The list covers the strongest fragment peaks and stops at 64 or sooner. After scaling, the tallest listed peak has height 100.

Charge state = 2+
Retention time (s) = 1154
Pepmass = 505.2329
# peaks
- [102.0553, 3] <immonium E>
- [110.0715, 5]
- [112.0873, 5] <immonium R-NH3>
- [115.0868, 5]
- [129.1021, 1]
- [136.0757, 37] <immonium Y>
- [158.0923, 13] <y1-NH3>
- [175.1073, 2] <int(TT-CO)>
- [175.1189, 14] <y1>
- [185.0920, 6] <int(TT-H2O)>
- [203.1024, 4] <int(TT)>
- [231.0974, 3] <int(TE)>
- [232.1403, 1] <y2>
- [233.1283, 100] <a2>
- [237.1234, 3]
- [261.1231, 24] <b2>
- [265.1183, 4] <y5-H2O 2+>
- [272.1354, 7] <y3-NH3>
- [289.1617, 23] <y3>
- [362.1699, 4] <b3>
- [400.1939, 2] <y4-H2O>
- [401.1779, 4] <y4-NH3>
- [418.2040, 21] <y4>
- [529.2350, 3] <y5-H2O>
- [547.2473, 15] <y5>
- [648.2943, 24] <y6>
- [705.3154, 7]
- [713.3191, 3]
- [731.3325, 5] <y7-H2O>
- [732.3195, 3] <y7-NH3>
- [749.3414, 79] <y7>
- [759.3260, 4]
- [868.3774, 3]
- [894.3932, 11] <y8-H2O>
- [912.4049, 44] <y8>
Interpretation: PYTTEEGGR, probability 0.99
Modified residues: none
Elemental formula: C42H64N12O17
Calculated monoisotopic mass: 1008.4512 Da
Mass error: +0.0 ppm
Intensity explained: 94%
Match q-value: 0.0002
Protein: Ssl1498 family light-harvesting-like protein (Synpcc7942_0577, Q31QR0)
Organism: Synechococcus elongatus
Measured neutral mass: 1008.451 Da
Order not shown by the fragments: none

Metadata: Taxon: Synechococcus elongatus PCC 7942 = FACHB-805. Isolated thylakoid membranes digested in-solution with trypsin (Rapigest, ammonium bicarbonate), C18 StageTip desalting; nanoLC-MS/MS on a Q Exactive in data-dependent top-10 mode; label-free quantification in Progenesis QI. The proteins were cleaved with trypsin. Spectrometer: Q Exactive.